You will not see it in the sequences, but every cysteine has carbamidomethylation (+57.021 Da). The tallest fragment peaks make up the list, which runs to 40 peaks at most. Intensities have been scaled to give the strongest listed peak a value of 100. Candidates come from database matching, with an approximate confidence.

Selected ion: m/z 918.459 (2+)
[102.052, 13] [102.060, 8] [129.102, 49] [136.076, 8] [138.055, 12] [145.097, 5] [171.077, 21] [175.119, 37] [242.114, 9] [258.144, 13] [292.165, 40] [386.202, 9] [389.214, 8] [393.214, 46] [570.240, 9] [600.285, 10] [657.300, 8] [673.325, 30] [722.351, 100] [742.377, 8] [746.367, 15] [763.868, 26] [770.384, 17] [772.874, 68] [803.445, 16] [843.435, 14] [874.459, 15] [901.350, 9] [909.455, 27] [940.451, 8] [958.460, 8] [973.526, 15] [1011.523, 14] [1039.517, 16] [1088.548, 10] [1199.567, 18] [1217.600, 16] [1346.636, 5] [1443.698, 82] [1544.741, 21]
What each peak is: imm Y (136.076) | y1 (175.119) | internal-KE (258.144) | b2 (292.165) | y3 (389.214) | b3 (393.214) | internal-PEEDV (570.240) | y12^2 (722.351) | y6 (746.367) | y13-H2O^2 (763.868) | y13^2 (772.874) | y7 (874.459) | precursor-H2O^2 (909.455) | y8 (973.526) | y9 (1088.548) | y10 (1217.600) | y11 (1346.636) | y12 (1443.698) | y13 (1544.741)
Putative IDs:
- YKTPEEDVKEVEVDR	99%
Formula: C79H126N20O30
Explained intensity: 65%
Backbone bonds with an ion: 10 of 14
Protein: Collagen alpha-1(XII) chain (COL12A1, Q99715)
Residues: 1600-1614
Precursor neutral mass: 1834.903 Da

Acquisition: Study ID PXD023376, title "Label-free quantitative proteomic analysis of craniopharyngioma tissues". Source organism: Homo sapiens. Label-free proteomic comparison of the two craniopharyngioma subtypes, adamantinomatous (ACP) and papillary (PCP), using frozen tumor tissue. Six ACP and six PCP tumors were each analysed by single-run LC-MS/MS to find subtype-associated protein changes. Enzyme used for proteolysis: trypsin. MS instrument: Q Exactive Plus | fragmentation: HCD.